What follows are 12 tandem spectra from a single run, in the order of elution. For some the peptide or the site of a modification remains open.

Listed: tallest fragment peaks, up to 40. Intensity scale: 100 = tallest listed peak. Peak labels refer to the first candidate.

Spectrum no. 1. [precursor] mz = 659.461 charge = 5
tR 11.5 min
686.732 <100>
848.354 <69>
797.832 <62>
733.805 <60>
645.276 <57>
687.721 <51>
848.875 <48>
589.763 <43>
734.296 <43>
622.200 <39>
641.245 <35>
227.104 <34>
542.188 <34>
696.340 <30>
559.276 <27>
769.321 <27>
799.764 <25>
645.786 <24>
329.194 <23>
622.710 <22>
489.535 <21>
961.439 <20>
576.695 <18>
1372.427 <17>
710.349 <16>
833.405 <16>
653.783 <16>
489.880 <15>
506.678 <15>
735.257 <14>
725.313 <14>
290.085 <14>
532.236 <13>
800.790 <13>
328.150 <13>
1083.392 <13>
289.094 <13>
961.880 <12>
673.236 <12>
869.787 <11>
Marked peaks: 329.194 y3 +GPR | 559.276 y5 +TE | 696.340 y6 +H | 833.405 y7 +H | 589.763 y10^2 +GC(cam)Q | 653.783 y11^2 +Q | 733.805 y12^2 +C(cam) | 489.535 y12^3 | 769.321 y13^2 +A | 797.832 y14^2 +G | 848.354 y15^2 +T | 506.678 b8^2 | 1083.392 b9 +A | 542.188 b9^2 | 622.200 b10^2 +C(cam) | 1372.427 b11 +E | 686.732 b11^2 | 735.257 b12^2 +P | 799.764 b13^2 +E | 645.276 y11-17^2 | 869.787 b15-18^2 | 227.104 EP internal | 289.094 C(cam)Q internal | 328.150 PET internal
Shortlist: {"C(cam)SC(cam)HGH(cam)SEAC(cam)EPETGAC(cam)QGC(cam)QHHTEGPR": 0.25, "C(cam)SC(cam)H(cam)GHSEAC(cam)EPETGAC(cam)QGC(cam)QHHTEGPR": 0.25, "(cam)-C(cam)SC(cam)HGHSEAC(cam)EPETGAC(cam)QGC(cam)QHHTEGPR": 0.15, "C(cam)SC(cam)HGHSE(cam)AC(cam)EPETGAC(cam)QGC(cam)QHHTEGPR": 0.05, "something else": 0.30}
The doubt is over which residue is modified.

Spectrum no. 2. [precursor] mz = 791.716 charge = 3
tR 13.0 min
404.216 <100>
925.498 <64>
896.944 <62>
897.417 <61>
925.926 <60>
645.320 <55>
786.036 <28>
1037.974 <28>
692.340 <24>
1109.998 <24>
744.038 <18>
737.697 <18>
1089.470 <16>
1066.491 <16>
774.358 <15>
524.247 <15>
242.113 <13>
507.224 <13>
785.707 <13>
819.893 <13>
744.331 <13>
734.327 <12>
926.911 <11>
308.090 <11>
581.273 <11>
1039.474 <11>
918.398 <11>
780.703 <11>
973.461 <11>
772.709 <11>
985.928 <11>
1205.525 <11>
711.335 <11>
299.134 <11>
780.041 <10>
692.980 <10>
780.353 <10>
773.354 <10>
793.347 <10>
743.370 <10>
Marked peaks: 404.216 y4 | 645.320 y7 +P(ox)GA | 774.358 y8 +E | 918.398 y10 +SG | 1089.470 y12 +GN | 819.893 y18^2 | 896.944 y20^2 +PG | 1037.974 y23^2 +PQG | 1066.491 y24^2 +G | 711.335 y24^3 | 1109.998 y25^2 +S | 242.113 b3 +GPS | 299.134 b4 +G | 524.247 b6 +PQ | 581.273 b7 +G | 734.327 y16-17^2 | 507.224 b6-17 | 785.707 precursor-18^3 | 786.036 precursor-17^3
Shortlist: {"GPSGPQGPGGPP(ox)GPKGNSGEP(ox)GAP(ox)GSK": 0.30, "GPSGPQGP(ox)GGPPGPKGNSGEP(ox)GAP(ox)GSK": 0.05, "something else": 0.65}
The doubt is over which residue is modified.

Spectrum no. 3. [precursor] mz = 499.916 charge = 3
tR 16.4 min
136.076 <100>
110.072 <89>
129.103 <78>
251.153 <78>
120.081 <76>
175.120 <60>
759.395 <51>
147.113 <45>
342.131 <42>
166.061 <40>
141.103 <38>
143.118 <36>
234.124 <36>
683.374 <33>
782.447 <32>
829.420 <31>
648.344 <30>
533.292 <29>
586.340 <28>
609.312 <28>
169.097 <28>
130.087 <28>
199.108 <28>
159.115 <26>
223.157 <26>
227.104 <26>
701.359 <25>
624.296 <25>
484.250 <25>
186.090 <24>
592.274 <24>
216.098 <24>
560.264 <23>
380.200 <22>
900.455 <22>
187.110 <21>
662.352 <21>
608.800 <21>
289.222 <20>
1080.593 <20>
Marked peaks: 147.113 y1 +K | 289.222 y2 +K(me) | 533.292 y4 +ED | 759.395 y6 +PE | 380.200 y6^2 | 624.296 y10^2 | 251.153 b2 +LH | 592.274 b5 +PED | 129.103 y1-18 | 130.087 y1-17 | 223.157 a2 | 342.131 PED internal | 110.072 imm. H | 120.081 imm. F
Shortlist: {"LHPEDFPEEDK(me)K": 0.85, "something else": 0.15}
PTMs: methylation on K11
Backbone bonds with an ion: 6 of 11
Taxon: Homo sapiens

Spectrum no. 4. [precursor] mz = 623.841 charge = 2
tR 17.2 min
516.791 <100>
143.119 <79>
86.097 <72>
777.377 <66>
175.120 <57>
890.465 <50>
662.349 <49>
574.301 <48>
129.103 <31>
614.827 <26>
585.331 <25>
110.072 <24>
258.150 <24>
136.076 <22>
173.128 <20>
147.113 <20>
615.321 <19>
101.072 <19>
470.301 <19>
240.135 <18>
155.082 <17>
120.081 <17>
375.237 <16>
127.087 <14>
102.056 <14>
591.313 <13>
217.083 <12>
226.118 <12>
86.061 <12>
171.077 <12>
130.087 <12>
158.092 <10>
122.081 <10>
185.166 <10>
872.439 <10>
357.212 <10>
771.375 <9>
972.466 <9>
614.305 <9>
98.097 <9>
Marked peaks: 175.120 y1 +R | 375.237 y3 +SL | 591.313 y5 +SE | 662.349 y6 +A | 777.377 y7 +D | 890.465 y8 +L | 516.791 y9^2 +K(me) | 574.301 y10^2 +D | 357.212 b3 +VDK(me) | 470.301 b4 +L | 585.331 b5 +D | 872.439 b8 +ASE | 158.092 y1-17 | 614.827 precursor-18^2 | 615.321 precursor-17^2 | 217.083 SE internal | 86.097 imm. L/I | 102.056 imm. E
Shortlist: {"VDK(me)LDASESLR": 0.90}
PTMs: methylation on K3
Backbone bonds with an ion: 8 of 10
Taxon: Homo sapiens

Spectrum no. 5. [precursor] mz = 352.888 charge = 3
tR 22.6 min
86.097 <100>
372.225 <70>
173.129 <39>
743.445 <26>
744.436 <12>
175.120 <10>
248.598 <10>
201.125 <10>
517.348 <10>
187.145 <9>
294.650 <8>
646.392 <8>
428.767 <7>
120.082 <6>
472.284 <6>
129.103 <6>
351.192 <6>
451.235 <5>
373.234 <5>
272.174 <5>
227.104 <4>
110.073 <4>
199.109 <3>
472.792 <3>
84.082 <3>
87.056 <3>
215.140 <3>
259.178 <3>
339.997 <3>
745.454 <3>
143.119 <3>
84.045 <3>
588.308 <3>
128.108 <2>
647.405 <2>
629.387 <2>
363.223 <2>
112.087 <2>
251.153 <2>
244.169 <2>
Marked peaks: 175.120 y1 +R | 517.348 y4 +LTK | 259.178 y4^2 | 646.392 y5 +E | 743.445 y6 +P | 372.225 y6^2 | 428.767 y7^2 +L | 472.284 y8^2 +S | 201.125 b2 +LS | 363.223 y6-18^2 | 173.129 a2 | 187.145 LT-28 internal | 199.109 PE-28 internal | 215.140 LT internal | 227.104 PE internal | 84.045 imm. E-18 | 84.082 imm. K-17 | 86.097 imm. L/I | 112.087 imm. R-17
Shortlist: {"LSLPELTKR": 0.99}
PTMs: none
Backbone bonds with an ion: 6 of 8
Taxon: Homo sapiens

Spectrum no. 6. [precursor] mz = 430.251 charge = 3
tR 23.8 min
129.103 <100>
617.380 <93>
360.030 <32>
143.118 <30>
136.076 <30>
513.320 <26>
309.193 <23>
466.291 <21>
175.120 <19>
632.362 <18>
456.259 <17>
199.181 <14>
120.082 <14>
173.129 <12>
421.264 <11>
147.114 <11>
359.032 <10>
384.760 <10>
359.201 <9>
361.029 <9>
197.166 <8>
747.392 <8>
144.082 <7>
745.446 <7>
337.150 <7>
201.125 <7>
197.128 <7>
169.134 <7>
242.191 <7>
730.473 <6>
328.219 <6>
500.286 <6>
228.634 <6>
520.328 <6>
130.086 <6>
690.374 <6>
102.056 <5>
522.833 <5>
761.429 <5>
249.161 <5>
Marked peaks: 175.120 y1 +R | 513.320 y4 +PIQ | 328.219 y5^2 +K(me) | 384.760 y6^2 +L | 466.291 y7^2 +Y | 522.833 y8^2 +L | 102.056 a1 | 136.076 imm. Y
Shortlist: {"EDLYLK(me)PIQR": 0.90}
PTMs: methylation on K6
Backbone bonds with an ion: 6 of 9
Taxon: Homo sapiens

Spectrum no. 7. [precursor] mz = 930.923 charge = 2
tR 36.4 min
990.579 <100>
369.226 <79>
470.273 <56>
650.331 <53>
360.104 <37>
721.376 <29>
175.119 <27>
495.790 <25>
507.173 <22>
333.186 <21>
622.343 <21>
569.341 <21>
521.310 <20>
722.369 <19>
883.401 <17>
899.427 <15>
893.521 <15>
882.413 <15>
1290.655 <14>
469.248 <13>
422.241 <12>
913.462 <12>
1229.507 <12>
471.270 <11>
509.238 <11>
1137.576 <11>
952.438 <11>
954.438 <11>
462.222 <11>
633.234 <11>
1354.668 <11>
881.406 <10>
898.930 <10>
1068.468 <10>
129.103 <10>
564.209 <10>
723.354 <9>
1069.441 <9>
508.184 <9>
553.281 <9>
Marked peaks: 175.119 y1 +R | 369.226 y3 +PP | 470.273 y4 +T | 569.341 y5 +V | 893.521 y8 +PQV | 990.579 y9 +P | 495.790 y9^2 | 1354.668 y12 +GC(cam)M(ox) | 360.104 b3 +(fo)-SDE | 507.173 b4 +F | 422.241 PPQV internal | 521.310 PPQVV internal
Shortlist: {"(fo)-SDEFGC(cam)M(ox)PPQVVTPPR": 0.85, "something else": 0.15}
PTMs: formylation on the N-terminus, carbamidomethylation on C6 and oxidation on M7
Backbone bonds with an ion: 8 of 15
Taxon: Homo sapiens

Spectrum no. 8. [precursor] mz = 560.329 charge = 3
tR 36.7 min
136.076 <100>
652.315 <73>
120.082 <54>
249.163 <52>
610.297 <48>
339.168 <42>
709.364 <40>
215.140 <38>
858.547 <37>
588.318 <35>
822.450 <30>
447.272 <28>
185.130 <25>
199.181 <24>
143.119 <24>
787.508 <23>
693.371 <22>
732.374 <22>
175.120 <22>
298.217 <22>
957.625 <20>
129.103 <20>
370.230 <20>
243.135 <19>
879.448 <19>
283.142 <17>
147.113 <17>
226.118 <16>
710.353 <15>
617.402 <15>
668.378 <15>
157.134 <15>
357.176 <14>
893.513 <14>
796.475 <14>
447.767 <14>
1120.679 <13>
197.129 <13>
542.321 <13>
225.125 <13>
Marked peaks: 147.113 y1 +K | 617.402 y5 | 787.508 y7 +GI | 858.547 y8 +A | 1120.679 y10 +YV | 129.103 y1-18 | 249.163 a2 | 283.142 GPQ internal | 136.076 imm. Y
Shortlist: {"YLGPQYVAGITNLK(me)K": 0.35, "something else": 0.65}

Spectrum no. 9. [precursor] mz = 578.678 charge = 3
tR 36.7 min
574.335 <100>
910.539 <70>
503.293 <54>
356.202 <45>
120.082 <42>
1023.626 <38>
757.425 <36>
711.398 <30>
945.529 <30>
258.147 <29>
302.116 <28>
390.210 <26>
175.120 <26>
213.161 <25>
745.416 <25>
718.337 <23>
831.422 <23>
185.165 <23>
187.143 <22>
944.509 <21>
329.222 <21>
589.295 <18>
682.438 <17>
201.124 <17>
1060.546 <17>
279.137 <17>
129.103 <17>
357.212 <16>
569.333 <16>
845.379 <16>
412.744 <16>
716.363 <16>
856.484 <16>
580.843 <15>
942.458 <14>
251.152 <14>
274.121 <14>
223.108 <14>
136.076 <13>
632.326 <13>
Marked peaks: 175.120 y1 +R | 390.210 y4 +GSA | 503.293 y5 +L | 574.335 y6 +A | 711.398 y7 +H | 356.202 y7^2 | 412.744 y8^2 +L | 569.333 b5 | 682.438 b6 +L | 910.539 b8 +LD | 1023.626 b9 +L | 580.843 b10^2 +H | 251.152 LH internal | 258.147 LGS internal
Shortlist: {"K(me)LNQALLDLHALGSAR": 0.25, "KLNQALLD(me)LHALGSAR": 0.15, "something else": 0.60}
The doubt is over which residue is modified.

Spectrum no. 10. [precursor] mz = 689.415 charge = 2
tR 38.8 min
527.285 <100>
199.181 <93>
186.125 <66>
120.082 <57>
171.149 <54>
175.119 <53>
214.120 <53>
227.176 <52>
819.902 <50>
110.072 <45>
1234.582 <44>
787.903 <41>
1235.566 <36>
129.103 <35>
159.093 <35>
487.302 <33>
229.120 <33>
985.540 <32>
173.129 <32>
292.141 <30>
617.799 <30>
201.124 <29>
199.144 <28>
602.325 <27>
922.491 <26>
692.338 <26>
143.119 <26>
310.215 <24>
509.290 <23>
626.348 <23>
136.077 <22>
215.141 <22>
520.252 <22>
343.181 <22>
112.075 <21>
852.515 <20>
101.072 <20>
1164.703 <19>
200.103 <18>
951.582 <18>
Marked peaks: 527.285 y5 | 626.348 y6 +V | 852.515 y8 +LL | 951.582 y9 +V | 1164.703 y11 +GK(fo) | 214.120 b2 +NV | 129.103 y1-18 | 186.125 a2
Shortlist: {"NVGK(fo)VLLVPGPEK": 0.40, "something else": 0.60}

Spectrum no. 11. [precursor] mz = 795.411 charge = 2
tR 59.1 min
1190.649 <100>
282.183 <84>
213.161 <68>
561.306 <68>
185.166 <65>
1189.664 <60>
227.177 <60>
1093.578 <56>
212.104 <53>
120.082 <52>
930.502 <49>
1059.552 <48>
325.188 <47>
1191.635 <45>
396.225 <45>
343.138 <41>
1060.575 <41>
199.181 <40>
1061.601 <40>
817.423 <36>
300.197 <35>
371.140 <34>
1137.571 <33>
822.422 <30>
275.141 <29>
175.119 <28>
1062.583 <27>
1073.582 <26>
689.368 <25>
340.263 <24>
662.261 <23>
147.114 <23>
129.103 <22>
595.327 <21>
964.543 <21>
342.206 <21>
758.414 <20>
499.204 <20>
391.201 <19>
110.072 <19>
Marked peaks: 147.114 y1 +K | 1059.552 y10 | 275.141 b2 +(fo)-VF | 129.103 y1-18 | 300.197 y3-17 | 120.082 imm. F
Shortlist: {"(fo)-VFANAPDSAC(cam)VIGLK": 0.35, "something else": 0.65}

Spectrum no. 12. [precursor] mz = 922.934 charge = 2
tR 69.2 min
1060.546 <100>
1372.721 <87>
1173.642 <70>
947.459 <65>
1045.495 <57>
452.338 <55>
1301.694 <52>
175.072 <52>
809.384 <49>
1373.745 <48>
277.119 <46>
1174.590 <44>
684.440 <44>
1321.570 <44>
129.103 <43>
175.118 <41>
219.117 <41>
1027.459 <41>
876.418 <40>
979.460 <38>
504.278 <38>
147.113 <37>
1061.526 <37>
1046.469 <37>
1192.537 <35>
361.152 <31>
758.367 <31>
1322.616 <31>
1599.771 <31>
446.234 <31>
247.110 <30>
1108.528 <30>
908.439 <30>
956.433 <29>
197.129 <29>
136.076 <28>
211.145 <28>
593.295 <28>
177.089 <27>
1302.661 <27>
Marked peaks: 177.089 y2 +SA | 758.367 b6 | 1192.537 b10 | 1321.570 b11 +E | 956.433 b8-18 | 1027.459 b9-18
Shortlist: {"(fo)-ELTEEKESAFEFLSSA": 0.20, "ELTEEK(fo)ESAFEFLSSA": 0.15, "something else": 0.65}
The doubt is over which residue is modified.

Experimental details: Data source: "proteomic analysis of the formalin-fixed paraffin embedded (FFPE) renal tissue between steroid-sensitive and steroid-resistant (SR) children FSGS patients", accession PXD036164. The biological source of the sample is Homo sapiens. FFPE sections deparaffinized (xylene, ethanol series), lysed/reduced/alkylated at 99°C, trypsin digested, C18 desalted; EASY-nLC 1200 C18 75 min gradient on Q Exactive HF-X, DDA, HCD. Recorded for this sample: material: kidney biopsy, formalin-fixed paraffin-embedded; clinical group: focal segmental glomerulosclerosis (children). The protein sample was treated with trypsin for digestion. Fragmentation was carried out by HCD.